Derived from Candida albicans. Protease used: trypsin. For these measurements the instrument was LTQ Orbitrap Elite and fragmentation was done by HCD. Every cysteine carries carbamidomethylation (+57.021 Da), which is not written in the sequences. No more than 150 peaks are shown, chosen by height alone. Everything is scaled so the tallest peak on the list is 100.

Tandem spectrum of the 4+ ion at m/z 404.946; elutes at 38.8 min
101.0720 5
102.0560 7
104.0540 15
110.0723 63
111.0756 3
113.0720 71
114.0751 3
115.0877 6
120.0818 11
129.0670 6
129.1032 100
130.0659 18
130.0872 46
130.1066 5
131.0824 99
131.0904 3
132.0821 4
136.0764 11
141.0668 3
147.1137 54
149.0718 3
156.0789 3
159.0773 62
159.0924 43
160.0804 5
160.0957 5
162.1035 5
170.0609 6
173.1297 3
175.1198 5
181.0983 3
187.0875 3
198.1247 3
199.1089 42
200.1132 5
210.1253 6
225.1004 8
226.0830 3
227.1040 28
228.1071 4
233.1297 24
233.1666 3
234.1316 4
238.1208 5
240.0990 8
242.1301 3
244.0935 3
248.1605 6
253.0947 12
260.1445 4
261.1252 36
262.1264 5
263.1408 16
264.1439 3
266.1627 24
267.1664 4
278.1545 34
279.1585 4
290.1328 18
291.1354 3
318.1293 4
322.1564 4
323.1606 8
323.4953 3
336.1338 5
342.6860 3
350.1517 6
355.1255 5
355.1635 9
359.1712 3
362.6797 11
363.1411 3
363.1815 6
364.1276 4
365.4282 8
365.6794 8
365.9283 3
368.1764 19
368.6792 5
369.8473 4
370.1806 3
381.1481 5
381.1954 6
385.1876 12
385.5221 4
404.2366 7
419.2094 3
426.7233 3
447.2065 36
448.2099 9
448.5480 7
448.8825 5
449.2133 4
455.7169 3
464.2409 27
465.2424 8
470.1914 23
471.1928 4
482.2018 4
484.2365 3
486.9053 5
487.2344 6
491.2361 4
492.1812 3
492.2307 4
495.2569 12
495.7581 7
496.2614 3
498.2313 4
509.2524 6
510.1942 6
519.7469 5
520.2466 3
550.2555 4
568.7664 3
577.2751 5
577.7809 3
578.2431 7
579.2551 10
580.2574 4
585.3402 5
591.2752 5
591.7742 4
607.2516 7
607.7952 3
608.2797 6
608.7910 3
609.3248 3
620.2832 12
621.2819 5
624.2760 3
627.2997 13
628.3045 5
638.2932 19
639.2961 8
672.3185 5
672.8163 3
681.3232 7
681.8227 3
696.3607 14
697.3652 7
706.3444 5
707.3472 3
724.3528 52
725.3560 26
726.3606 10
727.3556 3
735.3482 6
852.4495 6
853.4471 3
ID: GTPEQDHKPYWMK (very high, 99%)
Monoisotopic mass: 1615.7453 Da
Intensity explained: 70%
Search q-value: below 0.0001
Protein: Cytochrome c oxidase subunit 4, mitochondrial (COX4, Q5ALV5)
Position in protein: 116-128
Species: Candida albicans
Precursor neutral mass: 1615.755 Da
Stretches of unproven order: G1-T2, E4-D6
Peak annotations: {"101.07": "imm. Q", "102.06": "imm. E", "104.05": "imm. M", "110.07": "imm. H", "111.08": "imm. H iso1", "129.10": "y1-18", "130.09": "y1-17", "130.11": "y1-18 iso1", "131.08": "a2", "131.09": "y1-17 iso1", "136.08": "imm. Y", "141.07": "b2-18", "147.11": "y1", "159.08": "b2", "159.09": "imm. W", "160.08": "b2 iso1", "160.10": "imm. W iso1", "181.10": "internal TP-18", "199.11": "internal TP", "200.11": "internal TP iso1", "225.10": "internal DH-28", "227.10": "internal PE", "228.11": "internal PE iso1", "238.12": "b3-18", "244.09": "internal QD", "253.09": "internal DH", "260.14": "y2-18", "261.13": "y2-17", "262.13": "y2-17 iso1", "266.16": "internal HK", "267.17": "internal HK iso1", "278.15": "y2", "279.16": "y2 iso1", "290.13": "internal WM-28", "291.14": "internal WM-28 iso1", "318.13": "internal WM", "322.16": "internal YW-28", "350.15": "internal YW", "355.16": "internal PEQ", "362.68": "y5^2", "363.18": "y5^2 iso1", "365.43": "y11^4", "365.68": "y11^4 iso1", "365.93": "y11^4 iso2", "385.19": "b10^3", "385.52": "b10^3 iso1", "426.72": "y6^2", "447.21": "b8^2", "464.24": "y3", "465.24": "y3 iso1", "470.19": "internal PEQD", "471.19": "internal PEQD iso1", "486.91": "y11^3", "495.26": "y7^2", "495.76": "y7^2 iso1", "496.26": "y7^2 iso2", "509.25": "internal QDHK", "510.19": "internal EQDH", "577.28": "b10^2", "577.78": "b10^2 iso1", "578.24": "internal PYWM", "607.25": "internal PEQDH", "607.80": "y9-18^2", "627.30": "y4", "628.30": "y4 iso1", "672.32": "y10-18^2", "672.82": "y10-18^2 iso1", "681.32": "y10^2", "681.82": "y10^2 iso1", "724.35": "y5", "725.36": "y5 iso1", "726.36": "y5 iso2", "735.35": "internal PEQDHK", "852.45": "y6", "853.45": "y6 iso1"}